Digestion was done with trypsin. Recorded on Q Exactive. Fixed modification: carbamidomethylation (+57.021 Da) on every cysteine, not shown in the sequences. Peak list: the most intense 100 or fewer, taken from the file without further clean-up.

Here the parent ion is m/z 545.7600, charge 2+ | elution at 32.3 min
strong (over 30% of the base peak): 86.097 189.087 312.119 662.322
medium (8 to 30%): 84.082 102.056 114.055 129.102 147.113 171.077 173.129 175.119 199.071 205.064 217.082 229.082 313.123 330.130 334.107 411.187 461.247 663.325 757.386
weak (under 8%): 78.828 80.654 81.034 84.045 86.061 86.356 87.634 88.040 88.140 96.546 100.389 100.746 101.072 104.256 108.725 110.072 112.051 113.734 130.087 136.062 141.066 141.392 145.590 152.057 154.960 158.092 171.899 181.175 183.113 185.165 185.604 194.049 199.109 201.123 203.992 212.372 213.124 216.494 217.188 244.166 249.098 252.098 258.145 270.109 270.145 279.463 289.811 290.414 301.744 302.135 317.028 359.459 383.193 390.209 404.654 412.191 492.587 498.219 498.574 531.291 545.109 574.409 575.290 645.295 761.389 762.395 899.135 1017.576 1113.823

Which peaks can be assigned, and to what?
86.061 = a1; 88.040 = immonium D; 114.055 = b1; 158.092 = y1-17; 175.119 = y1; 229.082 = b2; 302.135 = a3; 312.119 = b3-18; 313.123 = b3-18 M+1; 330.130 = b3; 390.209 = y4; 411.187 = b4-18; 412.191 = b4-18 M+1; 461.247 = y5; 498.219 = b5-18; 575.290 = y6; 645.295 = y7-17; 662.322 = y7; 663.325 = y7 M+1; 761.389 = y8; 762.395 = y8 M+1

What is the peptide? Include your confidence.
(+42.01)-ADTVSNAGSAR
Estimated probability: 0.99

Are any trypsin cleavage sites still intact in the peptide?
Missed cleavages: none.

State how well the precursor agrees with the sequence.
The calculated value is m/z 545.7598, and the resulting error is +0.3 ppm.

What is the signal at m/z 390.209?
m/z 390.209 is due to y4, that is, the last 4 residues (GSAR), charge 1+.

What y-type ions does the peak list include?
y1, y4, y5, y6, y7 and y8.